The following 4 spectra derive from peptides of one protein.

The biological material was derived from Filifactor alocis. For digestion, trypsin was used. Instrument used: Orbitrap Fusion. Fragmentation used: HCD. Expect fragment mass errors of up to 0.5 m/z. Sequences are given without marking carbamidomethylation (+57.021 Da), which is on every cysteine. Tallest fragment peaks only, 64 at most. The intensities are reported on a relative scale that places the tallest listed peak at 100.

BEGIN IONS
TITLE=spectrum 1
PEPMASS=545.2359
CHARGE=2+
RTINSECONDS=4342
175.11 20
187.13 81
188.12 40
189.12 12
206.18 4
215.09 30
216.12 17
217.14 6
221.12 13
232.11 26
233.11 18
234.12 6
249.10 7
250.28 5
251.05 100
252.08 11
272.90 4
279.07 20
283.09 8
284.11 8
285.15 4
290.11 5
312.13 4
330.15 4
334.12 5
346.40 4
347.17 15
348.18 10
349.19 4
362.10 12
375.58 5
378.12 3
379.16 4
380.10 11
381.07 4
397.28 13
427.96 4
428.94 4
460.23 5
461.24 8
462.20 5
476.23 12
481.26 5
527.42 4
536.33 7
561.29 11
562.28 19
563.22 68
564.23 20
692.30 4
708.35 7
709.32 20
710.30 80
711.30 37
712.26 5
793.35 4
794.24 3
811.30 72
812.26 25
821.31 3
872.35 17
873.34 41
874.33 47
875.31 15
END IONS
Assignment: DYTFSWDR, probability 99%
Fragment assignments: {"175.11": "y1", "251.05": "a2", "279.07": "b2", "290.11": "y2", "362.10": "b3-H2O", "380.10": "b3", "381.07": "b3 iso1", "397.28": "y6-H2O++", "476.23": "y3", "536.33": "precursor-H2O++", "563.22": "y4", "564.23": "y4 iso1", "692.30": "y5-H2O", "710.30": "y5", "711.30": "y5 iso1", "793.35": "y6-H2O", "811.30": "y6", "812.26": "y6 iso1"}

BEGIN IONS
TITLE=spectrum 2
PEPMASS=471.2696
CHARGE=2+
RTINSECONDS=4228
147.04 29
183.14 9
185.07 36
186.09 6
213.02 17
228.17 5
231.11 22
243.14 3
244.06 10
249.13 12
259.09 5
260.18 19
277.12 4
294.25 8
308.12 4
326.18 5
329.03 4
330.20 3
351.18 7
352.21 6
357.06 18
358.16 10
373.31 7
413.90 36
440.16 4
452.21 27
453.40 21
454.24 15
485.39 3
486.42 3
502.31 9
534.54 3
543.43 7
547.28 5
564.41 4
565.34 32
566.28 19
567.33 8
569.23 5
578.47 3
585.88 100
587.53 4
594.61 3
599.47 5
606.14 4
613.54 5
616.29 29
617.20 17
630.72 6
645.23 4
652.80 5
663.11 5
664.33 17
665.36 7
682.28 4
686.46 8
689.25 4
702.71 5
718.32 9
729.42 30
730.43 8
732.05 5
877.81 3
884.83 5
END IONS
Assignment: DPINELLK, probability 99%
Fragment assignments: {"147.04": "y1", "185.07": "a2", "213.02": "b2", "260.18": "y2", "308.12": "b3-H2O", "326.18": "b3", "373.31": "y3", "413.90": "y7++", "440.16": "b4", "502.31": "y4", "569.23": "b5", "616.29": "y5", "664.33": "b6-H2O", "682.28": "b6", "729.42": "y6", "730.43": "y6 iso1"}

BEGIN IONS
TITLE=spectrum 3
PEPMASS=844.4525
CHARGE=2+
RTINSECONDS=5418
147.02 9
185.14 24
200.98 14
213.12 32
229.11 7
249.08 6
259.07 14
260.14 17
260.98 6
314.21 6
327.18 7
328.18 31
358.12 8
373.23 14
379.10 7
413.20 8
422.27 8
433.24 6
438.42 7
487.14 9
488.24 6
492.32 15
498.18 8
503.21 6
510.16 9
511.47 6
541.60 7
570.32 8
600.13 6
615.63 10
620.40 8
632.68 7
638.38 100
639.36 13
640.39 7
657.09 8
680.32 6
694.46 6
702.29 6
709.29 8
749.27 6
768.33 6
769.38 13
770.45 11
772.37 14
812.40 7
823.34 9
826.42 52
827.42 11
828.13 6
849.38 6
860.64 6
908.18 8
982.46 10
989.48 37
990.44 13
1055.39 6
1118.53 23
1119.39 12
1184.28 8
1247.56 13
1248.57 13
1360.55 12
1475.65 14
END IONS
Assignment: IVDLEEYGMPPALIK, probability 99%
Fragment assignments: {"147.02": "y1", "185.14": "a2", "213.12": "b2", "260.14": "y2", "328.18": "b3", "373.23": "y3", "413.20": "a4", "570.32": "b5", "620.40": "y6-H2O", "638.38": "y6", "639.36": "y6 iso1", "769.38": "y7", "826.42": "y8", "827.42": "y8 iso1", "989.48": "y9", "990.44": "y9 iso1", "1118.53": "y10", "1119.39": "y10 iso1", "1247.56": "y11", "1360.55": "y12", "1475.65": "y13"}

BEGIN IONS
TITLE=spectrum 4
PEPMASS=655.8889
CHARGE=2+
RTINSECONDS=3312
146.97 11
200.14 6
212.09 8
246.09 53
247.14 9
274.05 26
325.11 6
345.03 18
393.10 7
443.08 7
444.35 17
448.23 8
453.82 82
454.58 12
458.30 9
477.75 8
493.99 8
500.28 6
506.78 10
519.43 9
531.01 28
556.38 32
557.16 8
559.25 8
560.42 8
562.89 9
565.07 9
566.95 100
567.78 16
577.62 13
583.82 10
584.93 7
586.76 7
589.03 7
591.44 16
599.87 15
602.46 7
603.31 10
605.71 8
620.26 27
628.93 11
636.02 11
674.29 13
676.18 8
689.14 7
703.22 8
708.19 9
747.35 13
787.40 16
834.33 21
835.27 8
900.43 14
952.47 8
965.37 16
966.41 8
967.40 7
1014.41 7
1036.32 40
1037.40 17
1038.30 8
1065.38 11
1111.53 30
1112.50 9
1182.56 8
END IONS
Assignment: KAPNLIAEDLVK, probability 99%
Fragment assignments: {"146.97": "y1", "200.14": "b2", "246.09": "y2", "393.10": "b4-H2O", "556.38": "y10++", "603.31": "y5", "620.26": "b6-NH3", "674.29": "y6", "787.40": "y7", "900.43": "y8", "952.47": "b9", "1014.41": "y9", "1065.38": "b10", "1111.53": "y10", "1112.50": "y10 iso1", "1182.56": "y11"}

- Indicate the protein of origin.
  Arginine--tRNA ligase (argS, D6GS34).

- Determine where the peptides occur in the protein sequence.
  KAPNLIAEDLVK (51-62), DPINELLK (185-192), IVDLEEYGMPPALIK (286-300), DYTFSWDR (432-439).

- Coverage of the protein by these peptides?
  The protein has 567 residues and they cover 43 of them (8%).